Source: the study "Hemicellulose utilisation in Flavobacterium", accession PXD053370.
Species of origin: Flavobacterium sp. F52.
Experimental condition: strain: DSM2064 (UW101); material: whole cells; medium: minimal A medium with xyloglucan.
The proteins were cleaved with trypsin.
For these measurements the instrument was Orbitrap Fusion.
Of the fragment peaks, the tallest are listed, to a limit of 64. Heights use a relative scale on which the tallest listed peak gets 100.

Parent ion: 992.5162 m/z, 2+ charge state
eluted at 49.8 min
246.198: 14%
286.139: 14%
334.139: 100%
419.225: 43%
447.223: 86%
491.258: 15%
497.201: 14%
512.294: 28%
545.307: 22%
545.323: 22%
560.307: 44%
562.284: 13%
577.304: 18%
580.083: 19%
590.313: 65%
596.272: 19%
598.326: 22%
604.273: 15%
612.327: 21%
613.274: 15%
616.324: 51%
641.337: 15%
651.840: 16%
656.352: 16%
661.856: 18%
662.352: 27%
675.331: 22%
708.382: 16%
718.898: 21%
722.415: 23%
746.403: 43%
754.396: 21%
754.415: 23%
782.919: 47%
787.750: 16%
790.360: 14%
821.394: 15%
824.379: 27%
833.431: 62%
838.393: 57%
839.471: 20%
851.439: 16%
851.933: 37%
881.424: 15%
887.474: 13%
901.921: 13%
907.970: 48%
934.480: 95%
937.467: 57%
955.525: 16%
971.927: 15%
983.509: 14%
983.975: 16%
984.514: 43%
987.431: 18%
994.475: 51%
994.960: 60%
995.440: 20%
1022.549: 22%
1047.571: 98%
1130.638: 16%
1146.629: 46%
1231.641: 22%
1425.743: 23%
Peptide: AFDLIDYVITSGVGGESIK, probability 0.99
Modified residues: none | Monoisotopic mass: 1983.0201 Da | Mass error: -1.1 ppm | Matched intensity: 43% | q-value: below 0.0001
Peak assignments:
b3: 334.139
y11: 1047.571
y10: 934.480
b4: 447.223
y6: 590.313
y9: 833.431
b7: 838.393
b8: 937.467
y12: 1146.629
b5: 560.307
a4: 419.225
y8: 746.403
b6: 675.331
precursor-H2O^2: 983.509
Likely interfering peptide: AVLNFNDSGLSILEISHR, 2+, precursor 993.02. Ions: y4 512.294, b5 545.307, y5 641.337, y6 754.415